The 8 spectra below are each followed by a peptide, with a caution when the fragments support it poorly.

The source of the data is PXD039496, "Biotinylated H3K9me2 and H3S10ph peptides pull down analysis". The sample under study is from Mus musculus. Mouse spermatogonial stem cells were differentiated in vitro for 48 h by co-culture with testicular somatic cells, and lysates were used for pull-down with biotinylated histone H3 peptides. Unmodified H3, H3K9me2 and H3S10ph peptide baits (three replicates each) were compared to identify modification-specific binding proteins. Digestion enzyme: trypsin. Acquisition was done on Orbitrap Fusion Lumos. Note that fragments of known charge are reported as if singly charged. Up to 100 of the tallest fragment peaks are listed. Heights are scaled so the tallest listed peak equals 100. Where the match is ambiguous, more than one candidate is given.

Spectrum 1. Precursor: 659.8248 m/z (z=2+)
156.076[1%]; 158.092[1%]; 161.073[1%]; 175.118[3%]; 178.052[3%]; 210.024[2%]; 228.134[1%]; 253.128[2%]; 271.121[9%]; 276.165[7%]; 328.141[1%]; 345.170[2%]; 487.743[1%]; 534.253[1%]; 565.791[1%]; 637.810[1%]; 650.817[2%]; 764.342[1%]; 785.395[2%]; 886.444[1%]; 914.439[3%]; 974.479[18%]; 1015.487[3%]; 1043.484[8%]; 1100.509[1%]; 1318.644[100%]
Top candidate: [Carbamidomethyl]-MRPLTEEETR (good, 85%) or something unlisted (speculative, 15%)
Matched peaks:
m/z 175.118: y1
m/z 276.165: y2
m/z 534.253: y4
m/z 764.342: y6
m/z 974.479: y8
m/z 487.743: y8(2+)
m/z 565.791: y9(2+)
m/z 345.170: b2
m/z 785.395: b6
m/z 914.439: b7
m/z 1043.484: b8
m/z 158.092: y1-NH3
m/z 328.141: b2-NH3
m/z 161.073: a1
m/z 886.444: a7
m/z 1015.487: a8
m/z 650.817: precursor-H2O(2+)
m/z 1318.644: precursor

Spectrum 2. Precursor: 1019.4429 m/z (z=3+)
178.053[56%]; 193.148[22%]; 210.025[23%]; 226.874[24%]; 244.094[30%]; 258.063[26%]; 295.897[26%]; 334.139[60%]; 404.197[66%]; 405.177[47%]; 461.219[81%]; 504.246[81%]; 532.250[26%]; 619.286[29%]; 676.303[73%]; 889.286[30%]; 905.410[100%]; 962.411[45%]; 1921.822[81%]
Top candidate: ADFAVVAGDEASPTTGGSSGEN[Deamidated]EGTAGSAGPC[Carbamidomethyl]K selected as M+1 (tentative, 55%) or ADFAVVAGDEASPTTGGSSGENEGTAGSAGPC[Carbamidomethyl]K selected as M+2 (speculative, 30%)
Matched peaks for the leading candidate:
m/z 404.197: y3
m/z 461.219: y4
m/z 532.250: y5
m/z 619.286: y6
m/z 676.303: y7
m/z 905.410: y10
m/z 334.139: b3
m/z 405.177: b4
m/z 504.246: b5
m/z 244.094: internal AGD

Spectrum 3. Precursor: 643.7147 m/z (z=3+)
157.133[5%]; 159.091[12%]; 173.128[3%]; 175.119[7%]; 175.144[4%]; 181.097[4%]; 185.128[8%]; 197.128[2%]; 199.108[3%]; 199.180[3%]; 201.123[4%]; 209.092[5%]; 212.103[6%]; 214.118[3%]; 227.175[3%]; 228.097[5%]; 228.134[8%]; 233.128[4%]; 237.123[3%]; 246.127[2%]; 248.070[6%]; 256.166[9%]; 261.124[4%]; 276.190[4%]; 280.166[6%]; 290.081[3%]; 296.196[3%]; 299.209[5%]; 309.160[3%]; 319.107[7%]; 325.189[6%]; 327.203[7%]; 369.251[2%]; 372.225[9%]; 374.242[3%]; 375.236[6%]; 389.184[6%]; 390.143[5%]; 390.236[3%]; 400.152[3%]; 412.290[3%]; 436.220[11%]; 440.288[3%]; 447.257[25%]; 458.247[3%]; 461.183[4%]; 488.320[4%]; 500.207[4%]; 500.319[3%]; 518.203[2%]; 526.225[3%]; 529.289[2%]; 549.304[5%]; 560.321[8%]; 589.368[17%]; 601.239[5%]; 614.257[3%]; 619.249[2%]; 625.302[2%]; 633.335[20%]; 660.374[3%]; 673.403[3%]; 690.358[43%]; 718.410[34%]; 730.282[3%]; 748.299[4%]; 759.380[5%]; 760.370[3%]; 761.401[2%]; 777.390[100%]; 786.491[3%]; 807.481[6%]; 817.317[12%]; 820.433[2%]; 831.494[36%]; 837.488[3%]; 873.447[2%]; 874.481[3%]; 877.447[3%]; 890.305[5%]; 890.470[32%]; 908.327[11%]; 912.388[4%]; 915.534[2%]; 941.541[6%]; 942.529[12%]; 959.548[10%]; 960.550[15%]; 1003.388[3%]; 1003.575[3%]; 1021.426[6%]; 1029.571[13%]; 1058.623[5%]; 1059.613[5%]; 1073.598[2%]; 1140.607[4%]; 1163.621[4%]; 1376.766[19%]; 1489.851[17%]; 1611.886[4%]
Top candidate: LAAAILGGVDQIH[Carbamidomethyl]IKPGAK (tentative, 40%) or something unlisted (tentative, 60%)
Matched peaks:
m/z 372.225: y4
m/z 500.319: y5
m/z 807.481: y7
m/z 660.374: y12(2+)
m/z 1376.766: y13
m/z 1489.851: y14
m/z 837.488: y16(2+)
m/z 185.128: b2
m/z 256.166: b3
m/z 327.203: b4
m/z 440.288: b5
m/z 201.123: y2-NH3
m/z 157.133: a2
m/z 299.209: a4
m/z 412.290: a5

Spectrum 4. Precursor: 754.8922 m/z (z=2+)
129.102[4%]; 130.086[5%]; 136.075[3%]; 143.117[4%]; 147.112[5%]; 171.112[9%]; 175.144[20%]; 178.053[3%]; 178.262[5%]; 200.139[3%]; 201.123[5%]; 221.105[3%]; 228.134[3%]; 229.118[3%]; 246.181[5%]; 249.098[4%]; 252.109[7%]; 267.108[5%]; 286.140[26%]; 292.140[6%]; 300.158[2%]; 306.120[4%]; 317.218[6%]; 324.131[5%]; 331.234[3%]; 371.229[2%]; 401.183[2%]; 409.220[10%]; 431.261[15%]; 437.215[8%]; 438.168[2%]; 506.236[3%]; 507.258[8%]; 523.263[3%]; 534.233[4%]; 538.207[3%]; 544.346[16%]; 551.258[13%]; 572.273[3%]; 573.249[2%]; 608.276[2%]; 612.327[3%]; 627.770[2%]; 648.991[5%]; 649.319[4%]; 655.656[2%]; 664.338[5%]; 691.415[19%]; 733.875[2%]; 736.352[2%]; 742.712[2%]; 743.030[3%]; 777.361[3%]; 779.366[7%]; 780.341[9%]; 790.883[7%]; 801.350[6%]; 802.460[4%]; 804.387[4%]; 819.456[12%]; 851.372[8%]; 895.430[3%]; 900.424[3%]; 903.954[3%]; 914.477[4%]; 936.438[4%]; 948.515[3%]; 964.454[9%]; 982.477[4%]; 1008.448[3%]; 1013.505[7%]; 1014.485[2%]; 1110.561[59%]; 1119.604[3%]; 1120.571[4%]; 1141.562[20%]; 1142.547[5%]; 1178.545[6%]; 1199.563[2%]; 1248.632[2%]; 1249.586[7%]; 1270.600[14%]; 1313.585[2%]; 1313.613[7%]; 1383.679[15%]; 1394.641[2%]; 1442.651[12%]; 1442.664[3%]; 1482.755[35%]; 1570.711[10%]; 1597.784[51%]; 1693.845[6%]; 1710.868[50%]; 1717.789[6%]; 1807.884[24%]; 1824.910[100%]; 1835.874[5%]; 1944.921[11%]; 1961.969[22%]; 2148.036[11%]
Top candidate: AVDIPH[Carbamidomethyl]MDIEALK (speculative, 35%) or AVDIPHM[Carbamidomethyl]DIEALK (speculative, 25%) or AVDIPHMD[Carbamidomethyl]IEALK (speculative, 5%) or something unlisted (speculative, 35%)
Matched peaks for the leading candidate:
m/z 147.112: y1
m/z 331.234: y3
m/z 1013.505: y8
m/z 507.258: y8(2+)
m/z 1110.561: y9
m/z 612.327: y10(2+)
m/z 171.112: b2
m/z 286.140: b3
m/z 1178.545: b10
m/z 1249.586: b11
m/z 129.102: y1-H2O
m/z 130.086: y1-NH3
m/z 143.117: a2

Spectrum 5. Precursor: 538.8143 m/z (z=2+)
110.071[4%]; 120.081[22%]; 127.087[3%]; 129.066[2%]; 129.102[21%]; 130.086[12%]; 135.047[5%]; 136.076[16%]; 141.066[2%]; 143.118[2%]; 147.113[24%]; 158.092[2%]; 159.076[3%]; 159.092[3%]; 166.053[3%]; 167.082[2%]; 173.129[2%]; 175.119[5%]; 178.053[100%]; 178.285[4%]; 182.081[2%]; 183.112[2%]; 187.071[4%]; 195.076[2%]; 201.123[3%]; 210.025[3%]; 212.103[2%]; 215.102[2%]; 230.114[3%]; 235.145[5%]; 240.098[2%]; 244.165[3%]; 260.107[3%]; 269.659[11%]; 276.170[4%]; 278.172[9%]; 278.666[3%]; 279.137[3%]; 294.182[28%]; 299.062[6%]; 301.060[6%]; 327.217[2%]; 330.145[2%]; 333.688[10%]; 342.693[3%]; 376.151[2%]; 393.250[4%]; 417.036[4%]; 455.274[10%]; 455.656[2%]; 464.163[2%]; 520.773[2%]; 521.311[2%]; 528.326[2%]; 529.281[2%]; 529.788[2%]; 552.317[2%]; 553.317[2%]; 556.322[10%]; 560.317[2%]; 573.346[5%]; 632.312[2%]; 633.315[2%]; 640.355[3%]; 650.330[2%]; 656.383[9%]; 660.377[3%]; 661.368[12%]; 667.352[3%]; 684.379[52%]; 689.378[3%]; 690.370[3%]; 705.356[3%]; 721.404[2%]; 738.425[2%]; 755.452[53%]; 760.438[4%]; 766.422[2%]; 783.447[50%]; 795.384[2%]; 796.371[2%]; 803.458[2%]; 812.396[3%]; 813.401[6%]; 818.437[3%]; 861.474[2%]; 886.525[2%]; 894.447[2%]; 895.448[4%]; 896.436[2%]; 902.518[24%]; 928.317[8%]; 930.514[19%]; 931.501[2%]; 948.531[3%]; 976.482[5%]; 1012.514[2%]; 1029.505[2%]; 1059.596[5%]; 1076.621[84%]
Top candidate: [Carbamidomethyl]-RLQTQVFK (tentative, 45%) or something unlisted (tentative, 55%)
Matched peaks:
m/z 147.113: y1
m/z 294.182: y2
m/z 393.250: y3
m/z 521.311: y4
m/z 327.217: b2
m/z 455.274: b3
m/z 556.322: b4
m/z 278.666: b4(2+)
m/z 684.379: b5
m/z 342.693: b5(2+)
m/z 783.447: b6
m/z 930.514: b7
m/z 129.102: y1-H2O
m/z 130.086: y1-NH3
m/z 276.170: y2-H2O
m/z 269.659: b4-H2O(2+)
m/z 667.352: b5-NH3
m/z 333.688: b5-H2O(2+)
m/z 766.422: b6-NH3
m/z 528.326: a4
m/z 656.383: a5
m/z 755.452: a6
m/z 902.518: a7
m/z 1076.621: precursor
m/z 120.081: Imm-F

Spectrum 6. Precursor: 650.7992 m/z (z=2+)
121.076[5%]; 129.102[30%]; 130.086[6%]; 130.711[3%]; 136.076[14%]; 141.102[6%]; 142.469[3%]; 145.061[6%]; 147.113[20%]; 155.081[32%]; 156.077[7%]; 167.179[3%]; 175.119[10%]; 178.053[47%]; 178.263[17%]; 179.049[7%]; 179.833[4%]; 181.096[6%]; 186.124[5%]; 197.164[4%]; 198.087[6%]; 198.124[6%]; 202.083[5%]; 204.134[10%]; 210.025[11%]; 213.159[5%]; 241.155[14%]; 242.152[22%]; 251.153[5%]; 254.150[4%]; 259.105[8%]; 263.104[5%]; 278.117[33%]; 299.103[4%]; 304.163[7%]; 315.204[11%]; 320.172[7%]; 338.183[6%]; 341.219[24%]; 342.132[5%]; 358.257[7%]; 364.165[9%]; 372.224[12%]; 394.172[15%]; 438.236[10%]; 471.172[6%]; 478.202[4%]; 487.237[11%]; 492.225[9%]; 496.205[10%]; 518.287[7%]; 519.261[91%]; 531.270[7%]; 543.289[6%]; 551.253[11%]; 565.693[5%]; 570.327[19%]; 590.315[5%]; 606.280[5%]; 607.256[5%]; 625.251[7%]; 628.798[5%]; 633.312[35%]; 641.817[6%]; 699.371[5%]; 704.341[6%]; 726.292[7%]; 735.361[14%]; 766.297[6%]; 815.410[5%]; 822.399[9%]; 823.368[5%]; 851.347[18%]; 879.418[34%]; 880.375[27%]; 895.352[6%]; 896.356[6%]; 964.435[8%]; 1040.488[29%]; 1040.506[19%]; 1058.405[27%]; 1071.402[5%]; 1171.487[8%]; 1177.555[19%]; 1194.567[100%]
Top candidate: KLYEC[Carbamidomethyl]NQC[Carbamidomethyl]GK selected as M+1 (tentative, 55%) or KIYEC[Carbamidomethyl]NQC[Carbamidomethyl]GK selected as M+1 (speculative, 30%)
Matched peaks for the leading candidate:
m/z 147.113: y1
m/z 204.134: y2
m/z 364.165: y3
m/z 492.225: y4
m/z 766.297: y6
m/z 1058.405: y8
m/z 1171.487: y9
m/z 129.102: y1-H2O
m/z 130.086: y1-NH3
m/z 186.124: y2-H2O
m/z 136.076: Imm-Y

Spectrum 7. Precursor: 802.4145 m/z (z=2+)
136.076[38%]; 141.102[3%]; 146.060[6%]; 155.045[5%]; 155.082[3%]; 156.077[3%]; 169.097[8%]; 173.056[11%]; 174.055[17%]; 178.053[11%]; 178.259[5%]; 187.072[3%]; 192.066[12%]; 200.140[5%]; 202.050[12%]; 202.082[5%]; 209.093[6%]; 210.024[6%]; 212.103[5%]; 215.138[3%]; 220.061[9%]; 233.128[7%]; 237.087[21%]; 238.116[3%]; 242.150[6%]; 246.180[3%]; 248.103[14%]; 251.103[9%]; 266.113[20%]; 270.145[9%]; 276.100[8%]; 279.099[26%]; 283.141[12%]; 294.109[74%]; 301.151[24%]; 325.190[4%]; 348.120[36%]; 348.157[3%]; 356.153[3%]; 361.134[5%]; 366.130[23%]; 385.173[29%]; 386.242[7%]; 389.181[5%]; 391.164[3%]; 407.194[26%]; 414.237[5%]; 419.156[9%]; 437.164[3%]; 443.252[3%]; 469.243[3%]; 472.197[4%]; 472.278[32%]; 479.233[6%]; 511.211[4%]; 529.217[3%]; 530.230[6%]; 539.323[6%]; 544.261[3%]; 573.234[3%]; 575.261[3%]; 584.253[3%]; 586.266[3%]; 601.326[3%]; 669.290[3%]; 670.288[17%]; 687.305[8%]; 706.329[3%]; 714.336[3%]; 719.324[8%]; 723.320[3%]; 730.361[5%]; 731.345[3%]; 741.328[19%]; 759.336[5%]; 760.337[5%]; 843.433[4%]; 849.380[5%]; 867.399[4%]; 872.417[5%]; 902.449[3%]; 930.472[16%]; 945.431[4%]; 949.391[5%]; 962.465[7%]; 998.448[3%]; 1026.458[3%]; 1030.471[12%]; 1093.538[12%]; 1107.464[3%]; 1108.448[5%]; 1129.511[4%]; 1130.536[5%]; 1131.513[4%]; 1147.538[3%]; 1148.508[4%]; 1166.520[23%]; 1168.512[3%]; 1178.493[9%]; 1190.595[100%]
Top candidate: VSNLPYSIEEPEVK (firm, 99%)
Matched peaks:
m/z 246.180: y2
m/z 472.278: y4
m/z 601.326: y5
m/z 730.361: y6
m/z 843.433: y7
m/z 930.472: y8
m/z 1093.538: y9
m/z 1190.595: y10
m/z 301.151: b3
m/z 414.237: b4
m/z 169.097: b2-H2O
m/z 283.141: b3-H2O
m/z 386.242: a4
m/z 348.157: internal PYS
m/z 719.324: internal PYSIEE
m/z 136.076: Imm-Y

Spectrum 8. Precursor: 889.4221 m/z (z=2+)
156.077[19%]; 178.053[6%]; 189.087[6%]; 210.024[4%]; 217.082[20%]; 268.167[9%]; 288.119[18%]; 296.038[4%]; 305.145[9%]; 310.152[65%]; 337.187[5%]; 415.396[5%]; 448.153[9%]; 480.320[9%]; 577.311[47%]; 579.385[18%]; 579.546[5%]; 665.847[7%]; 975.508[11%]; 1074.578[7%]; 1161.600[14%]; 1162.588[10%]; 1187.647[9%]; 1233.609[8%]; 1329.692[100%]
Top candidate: SEAC[Carbamidomethyl]PASVELEESLQK selected as M+1 (good, 90%)
Matched peaks:
m/z 975.508: y8
m/z 1074.578: y9
m/z 1161.600: y10
m/z 1329.692: y12
m/z 217.082: b2
m/z 288.119: b3
m/z 448.153: b4
m/z 189.087: a2